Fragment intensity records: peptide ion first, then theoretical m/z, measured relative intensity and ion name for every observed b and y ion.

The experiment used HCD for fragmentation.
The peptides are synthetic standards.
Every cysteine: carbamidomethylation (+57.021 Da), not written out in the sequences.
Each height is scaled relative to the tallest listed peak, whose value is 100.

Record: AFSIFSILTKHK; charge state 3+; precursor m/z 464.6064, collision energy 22
219.113|16 = b2
284.172|2 = y2
306.145|2 = b3
487.295|12 = y8^2
513.314|2 = y4
543.837|7 = y9^2
587.353|100 = y10^2
626.398|2 = y5
660.887|9 = y11^2
826.515|1 = y7
973.583|1 = y8

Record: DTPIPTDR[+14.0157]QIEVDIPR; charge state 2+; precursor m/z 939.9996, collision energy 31
175.119|4 = y1
272.172|7 = y2
314.135|3 = b3
385.256|43 = y3
570.330|24 = y9^2
599.351|7 = y5
726.894|3 = y12^2
831.962|6 = y14^2
882.486|100 = y15^2
969.536|2 = y8
1280.648|4 = b11
1379.717|6 = b12
1494.743|26 = b13
1607.828|4 = b14

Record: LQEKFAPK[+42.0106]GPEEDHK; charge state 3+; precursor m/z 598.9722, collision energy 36
147.113|17 = y1
242.150|40 = b2
284.172|67 = y2
371.193|15 = b3
377.672|17 = y6^2
399.199|12 = y3
406.183|6 = y7^2
491.235|3 = y8^2
499.287|9 = b4
528.241|12 = y4
539.762|45 = y9^2
646.356|20 = b5
657.284|15 = y5
717.393|61 = b6
754.337|53 = y6
777.383|3 = y13^2
811.358|100 = y7
981.464|27 = y8
1078.516|59 = y9
1149.553|15 = y10
1296.622|3 = y11

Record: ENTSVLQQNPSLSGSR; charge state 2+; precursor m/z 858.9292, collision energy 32
175.119|9 = y1
244.093|18 = b2
262.151|3 = y2
319.172|17 = y3
345.140|13 = b3
406.204|36 = y4
432.173|7 = b4
519.289|9 = y5
531.241|8 = b5
537.270|1 = y10^2
606.321|8 = y6
643.347|3 = y12^2
644.325|4 = b6
703.373|100 = y7
772.384|3 = b7
817.416|62 = y8
900.442|2 = b8
945.475|63 = y9
1014.485|1 = b9
1073.533|70 = y10
1186.617|92 = y11
1198.570|1 = b11
1285.686|15 = y12
1372.718|12 = y13
1473.766|4 = y14

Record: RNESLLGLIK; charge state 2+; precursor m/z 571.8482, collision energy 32
147.113|44 = y1
260.197|32 = y2
357.201|4 = b6^2
373.281|4 = y3
385.711|12 = b7^2
400.194|4 = b3
430.302|9 = y4
442.253|3 = b8^2
487.226|1 = b4
543.386|3 = y5
600.310|14 = b5
713.394|13 = b6
743.503|2 = y7
770.416|75 = b7
883.500|100 = b8
986.588|2 = y9
996.584|37 = b9

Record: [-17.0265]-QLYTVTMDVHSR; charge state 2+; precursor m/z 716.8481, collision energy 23
175.119|4 = y1
262.151|12 = y2
388.187|10 = b3
399.210|16 = y3
423.200|6 = y7^2
472.735|11 = y8^2
489.234|33 = b4
498.278|12 = y4
523.258|22 = y9^2
588.303|10 = b5
604.790|15 = y10^2
613.305|23 = y5
689.350|14 = b6
744.346|32 = y6
845.393|100 = y7
944.462|22 = y8
1045.510|8 = y9
1171.545|4 = b10

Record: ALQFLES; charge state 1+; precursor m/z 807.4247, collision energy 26
185.128|8 = b2
235.092|4 = y2
313.187|82 = b3
348.177|3 = y3
460.255|99 = b4
495.245|24 = y4
573.340|100 = b5
623.304|21 = y5
702.382|99 = b6

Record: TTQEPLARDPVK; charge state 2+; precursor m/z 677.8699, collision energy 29
147.113|27 = y1
203.103|11 = b2
246.181|3 = y2
331.161|10 = b3
343.234|88 = y3
448.272|12 = y8^2
458.261|3 = y4
460.204|22 = b4
506.757|3 = b9^2
512.793|2 = y9^2
555.283|4 = b10^2
576.822|31 = y10^2
604.817|3 = b11^2
614.362|6 = y5
627.346|15 = y11^2
685.399|8 = y6
798.483|4 = y7
895.536|100 = y8
897.479|5 = b8
1012.506|79 = b9
1024.579|23 = y9
1109.559|1 = b10
1208.627|18 = b11

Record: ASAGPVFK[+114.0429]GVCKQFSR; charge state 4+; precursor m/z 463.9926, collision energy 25
159.076|35 = b2
175.119|2 = y1
262.151|3 = y2
287.135|4 = b4
333.190|3 = y5^2
384.188|2 = b5
408.549|5 = y9^3
409.219|9 = y3
413.205|10 = y6^2
457.571|20 = y10^3
462.740|3 = y7^2
465.246|4 = b9^2
483.256|7 = b6
491.250|50 = y8^2
522.945|100 = y12^3
537.278|10 = y4
541.952|96 = y13^3
560.284|5 = b15^3
565.631|61 = y14^3
594.642|26 = y15^3
612.319|38 = y9^2
630.325|2 = b7
665.373|5 = y5
685.854|74 = y10^2
735.388|26 = y11^2
783.914|24 = y12^2
812.425|31 = y13^2
825.404|5 = y6
847.943|2 = y14^2
981.493|4 = y8

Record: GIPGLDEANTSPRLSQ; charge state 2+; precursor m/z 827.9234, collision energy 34
147.076|6 = y1
171.113|6 = b2
234.108|6 = y2
268.166|34 = b3
325.187|9 = b4
438.271|2 = b5
503.294|4 = y4
600.346|52 = y5
687.378|46 = y6
742.871|100 = y14^2
788.426|39 = y7
902.469|55 = y8
973.506|58 = y9
1102.549|41 = y10
1217.576|52 = y11
1330.660|10 = y12
1387.681|30 = y13
1484.734|15 = y14

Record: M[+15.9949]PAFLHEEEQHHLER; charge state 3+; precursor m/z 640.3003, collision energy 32
175.119|25 = y1
245.095|25 = b2
277.656|19 = y4^2
304.162|16 = y2
316.133|20 = b3
346.185|23 = y5^2
410.215|9 = y6^2
417.246|33 = y3
463.201|9 = b4
474.736|3 = y7^2
486.218|8 = b8^2
539.257|15 = y8^2
554.305|62 = y4
576.285|12 = b5
603.779|28 = y9^2
672.308|100 = y10^2
691.363|36 = y5
728.850|47 = y11^2
802.384|81 = y12^2
808.370|3 = b13^2
819.422|13 = y6
837.903|62 = y13^2
886.429|50 = y14^2
948.465|12 = y7
1077.507|24 = y8
1100.472|3 = b9
1206.550|28 = y9
1343.609|5 = y10

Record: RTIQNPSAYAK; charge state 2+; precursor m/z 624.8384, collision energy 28
147.113|42 = y1
218.150|55 = y2
307.174|3 = b5^2
355.701|3 = b6^2
371.240|4 = b3
381.213|29 = y3
399.217|11 = b7^2
434.735|9 = b8^2
452.250|9 = y4
499.299|12 = b4
516.267|10 = b9^2
539.282|3 = y5
551.786|5 = b10^2
613.342|41 = b5
636.335|18 = y6
710.394|2 = b6
750.378|7 = y7
797.426|17 = b7
868.464|100 = b8
878.437|2 = y8
991.521|1 = y9
1031.527|70 = b9
1092.568|4 = y10
1102.564|67 = b10